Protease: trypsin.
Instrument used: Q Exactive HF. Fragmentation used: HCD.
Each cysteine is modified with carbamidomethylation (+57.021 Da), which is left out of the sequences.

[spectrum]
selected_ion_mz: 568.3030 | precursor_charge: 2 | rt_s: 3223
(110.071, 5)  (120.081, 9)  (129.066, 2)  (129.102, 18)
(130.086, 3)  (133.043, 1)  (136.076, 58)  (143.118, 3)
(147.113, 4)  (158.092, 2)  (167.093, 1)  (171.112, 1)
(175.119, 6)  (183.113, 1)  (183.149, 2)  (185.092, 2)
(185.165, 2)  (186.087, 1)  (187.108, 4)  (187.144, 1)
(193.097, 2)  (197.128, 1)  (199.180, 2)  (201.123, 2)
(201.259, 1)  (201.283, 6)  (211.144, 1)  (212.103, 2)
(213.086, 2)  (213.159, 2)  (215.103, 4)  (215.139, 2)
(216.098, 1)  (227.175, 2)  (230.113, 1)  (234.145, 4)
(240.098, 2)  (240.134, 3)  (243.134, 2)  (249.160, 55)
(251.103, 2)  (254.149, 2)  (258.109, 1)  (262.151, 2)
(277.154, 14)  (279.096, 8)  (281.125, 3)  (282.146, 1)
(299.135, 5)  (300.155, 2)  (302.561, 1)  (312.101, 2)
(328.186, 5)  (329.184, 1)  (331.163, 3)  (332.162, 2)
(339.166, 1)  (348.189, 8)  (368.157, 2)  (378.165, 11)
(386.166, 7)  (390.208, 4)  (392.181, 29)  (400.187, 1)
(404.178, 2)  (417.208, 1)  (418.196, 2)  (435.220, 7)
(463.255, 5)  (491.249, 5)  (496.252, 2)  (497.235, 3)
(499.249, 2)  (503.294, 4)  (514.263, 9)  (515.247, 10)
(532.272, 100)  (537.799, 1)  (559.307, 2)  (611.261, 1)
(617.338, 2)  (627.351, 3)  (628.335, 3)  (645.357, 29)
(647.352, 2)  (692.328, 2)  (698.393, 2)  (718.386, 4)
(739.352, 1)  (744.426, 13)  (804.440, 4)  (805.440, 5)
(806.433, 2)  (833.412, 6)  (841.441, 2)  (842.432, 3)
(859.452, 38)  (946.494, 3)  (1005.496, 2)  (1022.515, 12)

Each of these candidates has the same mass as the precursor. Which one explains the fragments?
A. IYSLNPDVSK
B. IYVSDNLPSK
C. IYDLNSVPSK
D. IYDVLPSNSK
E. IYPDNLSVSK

IYDVLPSNSK, candidate D. b and y ions with a match: 5 for A, 7 for B, 7 for C, 12 for D and 5 for E.

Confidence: 0.99
Peak annotations: [(147.11, "y1"), (234.15, "y2"), (348.19, "y3"), (435.22, "y4"), (532.27, "y5"), (645.36, "y6"), (744.43, "y7"), (859.45, "y8"), (1022.52, "y9"), (277.15, "b2"), (392.18, "b3"), (491.25, "b4"), (129.10, "y1-H2O"), (130.09, "y1-NH3"), (331.16, "y3-NH3"), (417.21, "y4-H2O"), (418.20, "y4-NH3"), (514.26, "y5-H2O"), (515.25, "y5-NH3"), (627.35, "y6-H2O"), (628.34, "y6-NH3"), (841.44, "y8-H2O"), (842.43, "y8-NH3"), (1005.50, "y9-NH3"), (249.16, "a2"), (463.26, "a4"), (183.15, "internal LP-CO"), (185.09, "internal PS"), (185.17, "internal VL-CO"), (187.11, "internal DV-CO"), (211.14, "internal LP"), (213.16, "internal VL"), (215.10, "internal DV"), (251.10, "internal YD-CO"), (279.10, "internal YD"), (281.13, "internal PSN-H2O"), (299.14, "internal PSN"), (328.19, "internal DVL"), (378.17, "internal YDV"), (386.17, "internal PSNS"), (136.08, "Y immonium")]